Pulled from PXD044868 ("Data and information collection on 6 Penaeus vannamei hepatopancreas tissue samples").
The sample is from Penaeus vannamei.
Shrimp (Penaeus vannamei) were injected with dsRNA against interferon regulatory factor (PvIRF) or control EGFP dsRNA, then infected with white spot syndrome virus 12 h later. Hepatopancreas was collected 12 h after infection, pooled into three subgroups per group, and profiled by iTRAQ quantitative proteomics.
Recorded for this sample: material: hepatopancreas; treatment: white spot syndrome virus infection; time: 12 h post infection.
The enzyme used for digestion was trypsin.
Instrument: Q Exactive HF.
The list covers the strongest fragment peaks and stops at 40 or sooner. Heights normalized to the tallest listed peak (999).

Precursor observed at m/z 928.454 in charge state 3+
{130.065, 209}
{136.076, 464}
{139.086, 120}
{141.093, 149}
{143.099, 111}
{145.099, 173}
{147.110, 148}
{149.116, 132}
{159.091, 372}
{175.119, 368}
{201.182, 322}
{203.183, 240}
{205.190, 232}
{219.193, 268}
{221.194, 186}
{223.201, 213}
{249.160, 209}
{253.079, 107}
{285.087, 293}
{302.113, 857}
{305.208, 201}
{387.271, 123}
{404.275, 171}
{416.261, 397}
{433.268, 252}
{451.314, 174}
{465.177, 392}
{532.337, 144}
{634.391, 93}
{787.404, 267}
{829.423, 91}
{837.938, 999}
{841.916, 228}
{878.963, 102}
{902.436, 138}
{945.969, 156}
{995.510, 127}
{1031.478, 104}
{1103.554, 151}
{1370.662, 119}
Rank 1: WDYITDVTDPNK(+304.21)EDAANDAAVR - high
Elemental formula: C113[13C]7H183N32[15N]O43
Explained intensity: 51%
Backbone bonds with an ion: 11 of 21
Protein match: Angiotensin-converting enzyme (C7M84_002895, A0A3R7PPB7)
Position in protein: 20-41
Protein's organism: Penaeus vannamei
What each peak is: 136.076 is Y immonium | 159.091 is W immonium | 175.119 is y1 | 302.113 is b2 | 416.261 is y4 | 465.177 is b3 | 787.404 is y8 | 829.423 is y13-NH3 2+ | 837.938 is y13 2+ | 902.436 is y9 | 945.969 is y15 2+ | 995.510 is y16 2+ | 1031.478 is y10 | 1103.554 is y18 2+